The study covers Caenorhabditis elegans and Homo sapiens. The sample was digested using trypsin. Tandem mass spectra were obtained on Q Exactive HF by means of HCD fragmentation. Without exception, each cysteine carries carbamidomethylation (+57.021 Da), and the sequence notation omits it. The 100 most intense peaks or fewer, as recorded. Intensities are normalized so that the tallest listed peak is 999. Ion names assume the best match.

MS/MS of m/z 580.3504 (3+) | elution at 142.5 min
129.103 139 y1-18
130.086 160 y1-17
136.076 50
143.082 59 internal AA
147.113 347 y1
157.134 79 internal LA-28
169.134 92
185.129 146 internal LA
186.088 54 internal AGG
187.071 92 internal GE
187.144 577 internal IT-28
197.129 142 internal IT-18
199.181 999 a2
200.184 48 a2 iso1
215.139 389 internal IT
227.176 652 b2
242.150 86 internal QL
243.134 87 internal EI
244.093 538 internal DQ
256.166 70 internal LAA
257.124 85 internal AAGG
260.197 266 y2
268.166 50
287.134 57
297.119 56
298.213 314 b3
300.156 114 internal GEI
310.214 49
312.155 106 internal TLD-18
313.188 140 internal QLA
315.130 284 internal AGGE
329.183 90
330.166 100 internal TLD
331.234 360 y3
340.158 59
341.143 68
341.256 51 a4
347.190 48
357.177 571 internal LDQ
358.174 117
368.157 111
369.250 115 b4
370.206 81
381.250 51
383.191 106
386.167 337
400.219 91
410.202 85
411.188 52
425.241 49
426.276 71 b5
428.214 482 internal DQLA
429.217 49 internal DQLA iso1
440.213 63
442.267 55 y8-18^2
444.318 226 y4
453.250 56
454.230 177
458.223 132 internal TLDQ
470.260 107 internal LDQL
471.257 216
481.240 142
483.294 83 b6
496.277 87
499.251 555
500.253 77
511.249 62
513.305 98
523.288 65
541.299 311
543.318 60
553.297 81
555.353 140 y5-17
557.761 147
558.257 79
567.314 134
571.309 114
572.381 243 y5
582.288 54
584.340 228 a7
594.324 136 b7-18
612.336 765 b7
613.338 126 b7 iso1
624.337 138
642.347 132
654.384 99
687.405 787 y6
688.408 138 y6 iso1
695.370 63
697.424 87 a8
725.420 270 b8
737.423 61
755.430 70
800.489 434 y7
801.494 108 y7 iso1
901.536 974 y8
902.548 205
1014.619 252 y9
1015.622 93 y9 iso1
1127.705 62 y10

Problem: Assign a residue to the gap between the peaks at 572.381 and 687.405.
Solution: Observed difference: 115.024. Matching residue: aspartate (D). Residue mass: 115.027.

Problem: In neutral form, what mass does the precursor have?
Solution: The neutral mass is 1738.029 Da, from (m/z − 1.00728) × 3.

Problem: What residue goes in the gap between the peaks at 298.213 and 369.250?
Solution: The gap comes to 71.037. The residue that fits is alanine (A), residue mass 71.037.

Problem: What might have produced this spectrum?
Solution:
1) ILAAGGEIITLDQLALK | near certain, 99%

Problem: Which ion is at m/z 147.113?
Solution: m/z 147.113 is identified as y1, representing the last residue (K), charge 1+.

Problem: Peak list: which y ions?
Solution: y1, y2, y3, y4, y5, y6, y7, y8, y9 and y10.